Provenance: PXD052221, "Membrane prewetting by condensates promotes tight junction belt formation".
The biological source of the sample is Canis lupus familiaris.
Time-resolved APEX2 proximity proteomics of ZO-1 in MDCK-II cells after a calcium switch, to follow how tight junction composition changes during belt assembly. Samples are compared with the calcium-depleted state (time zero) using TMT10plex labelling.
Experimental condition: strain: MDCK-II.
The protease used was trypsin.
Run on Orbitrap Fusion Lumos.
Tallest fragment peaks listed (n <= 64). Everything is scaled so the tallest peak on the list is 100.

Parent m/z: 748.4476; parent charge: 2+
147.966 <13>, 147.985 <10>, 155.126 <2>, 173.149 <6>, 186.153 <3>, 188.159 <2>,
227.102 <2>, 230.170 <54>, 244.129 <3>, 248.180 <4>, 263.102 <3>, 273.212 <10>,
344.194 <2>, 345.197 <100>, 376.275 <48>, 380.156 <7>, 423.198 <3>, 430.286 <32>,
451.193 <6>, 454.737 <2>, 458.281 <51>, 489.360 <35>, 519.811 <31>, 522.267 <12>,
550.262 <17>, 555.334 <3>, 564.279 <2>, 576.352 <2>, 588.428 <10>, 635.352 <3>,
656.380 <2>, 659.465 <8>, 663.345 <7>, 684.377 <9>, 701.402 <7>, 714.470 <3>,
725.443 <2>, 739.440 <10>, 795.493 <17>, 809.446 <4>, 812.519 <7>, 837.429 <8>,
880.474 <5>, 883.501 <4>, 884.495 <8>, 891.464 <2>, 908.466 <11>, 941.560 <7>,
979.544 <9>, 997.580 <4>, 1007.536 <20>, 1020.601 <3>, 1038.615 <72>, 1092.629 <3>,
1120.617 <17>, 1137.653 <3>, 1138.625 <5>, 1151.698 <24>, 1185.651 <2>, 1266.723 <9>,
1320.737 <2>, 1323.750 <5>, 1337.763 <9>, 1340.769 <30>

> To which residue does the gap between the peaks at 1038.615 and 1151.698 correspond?
Between the peaks lies a gap of 113.083, matching leucine or isoleucine (L/I), for which the residue mass is 113.084.

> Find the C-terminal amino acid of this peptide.
It is lysine (K).

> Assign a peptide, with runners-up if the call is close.
(tmt)-DLPEH(ox)AVLK(tmt) (strong)

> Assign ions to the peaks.
345.20 (b1); 1038.62 (y7); 230.17 (whole tag); 458.28 (b2); 376.28 (y1); 489.36 (y2); 430.29 (a2); 519.81 (y7^2); 1151.70 (y8); 1007.54 (b7); 550.26 (internal PEH(ox)AV); 795.49 (y5-NH3); 1120.62 (b8); 908.47 (b6); 739.44 (prec-H2O^2); 588.43 (y3); 979.54 (a7); 684.38 (b4); 659.47 (y4); 837.43 (b5); 812.52 (y5); 380.16 (internal PEH(ox)); 941.56 (y6); 663.35 (internal PEH(ox)AVL); 451.19 (internal PEH(ox)A); 880.47 (a6); 1020.60 (y7-H2O); 1092.63 (a8); 555.33 (b3); 227.10 (internal PE); 576.35 (y8^2); 656.38 (a4); 454.74 (b6^2)

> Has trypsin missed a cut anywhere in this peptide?
No.

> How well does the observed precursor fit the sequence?
Error in ppm: -0.4 (calculated m/z 748.4479).